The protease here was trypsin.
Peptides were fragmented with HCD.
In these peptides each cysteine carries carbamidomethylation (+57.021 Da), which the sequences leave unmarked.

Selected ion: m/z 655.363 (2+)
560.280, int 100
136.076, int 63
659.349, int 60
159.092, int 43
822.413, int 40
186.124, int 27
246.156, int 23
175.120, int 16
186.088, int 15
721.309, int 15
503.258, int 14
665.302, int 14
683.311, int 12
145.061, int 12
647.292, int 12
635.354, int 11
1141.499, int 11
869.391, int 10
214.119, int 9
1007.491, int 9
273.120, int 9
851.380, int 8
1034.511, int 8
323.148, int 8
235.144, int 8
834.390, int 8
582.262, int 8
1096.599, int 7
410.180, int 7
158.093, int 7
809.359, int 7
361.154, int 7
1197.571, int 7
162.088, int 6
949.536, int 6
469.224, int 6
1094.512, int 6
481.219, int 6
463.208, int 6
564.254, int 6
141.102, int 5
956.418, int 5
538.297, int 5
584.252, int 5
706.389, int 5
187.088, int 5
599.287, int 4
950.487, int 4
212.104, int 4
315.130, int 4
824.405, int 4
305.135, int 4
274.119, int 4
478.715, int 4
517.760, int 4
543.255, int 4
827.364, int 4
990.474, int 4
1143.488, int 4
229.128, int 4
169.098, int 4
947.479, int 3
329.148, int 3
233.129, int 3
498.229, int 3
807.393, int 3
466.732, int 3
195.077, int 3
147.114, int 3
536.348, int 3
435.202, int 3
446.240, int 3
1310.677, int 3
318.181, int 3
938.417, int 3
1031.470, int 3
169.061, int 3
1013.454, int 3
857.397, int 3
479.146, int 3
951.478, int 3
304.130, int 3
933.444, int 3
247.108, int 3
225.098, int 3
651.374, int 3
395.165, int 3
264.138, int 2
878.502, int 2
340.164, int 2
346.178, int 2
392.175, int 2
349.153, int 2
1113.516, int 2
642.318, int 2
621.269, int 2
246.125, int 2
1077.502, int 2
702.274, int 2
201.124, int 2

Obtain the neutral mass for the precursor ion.
The value is 1308.711 Da, the product of (m/z − 1.00728) and 2.

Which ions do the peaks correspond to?
Y immonium at 136.076, y1 at 147.114, a2 at 186.124, b2 at 214.119, internal-VFA at 318.181, y4 at 536.348, y5 at 651.374, b6 at 659.349, y7 at 878.502, y8 at 949.536, y9 at 1096.599

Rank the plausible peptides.
1. NVFANIDYLLK - 0.98
Looks chimeric with: NAHSATTWSGQYVGGAEAR/3 at m/z 654.98, with y1 at 175.120, b2 at 186.088, y2 at 246.156, b3 at 323.148, b4 at 410.180, y4 at 446.240, b5 at 481.219, y5 at 503.258, y6 at 560.280, b6 at 582.262, b7 at 683.311, y8 at 822.413, b8 at 869.391, y10 at 1007.491, b10 at 1013.454, b11 at 1141.499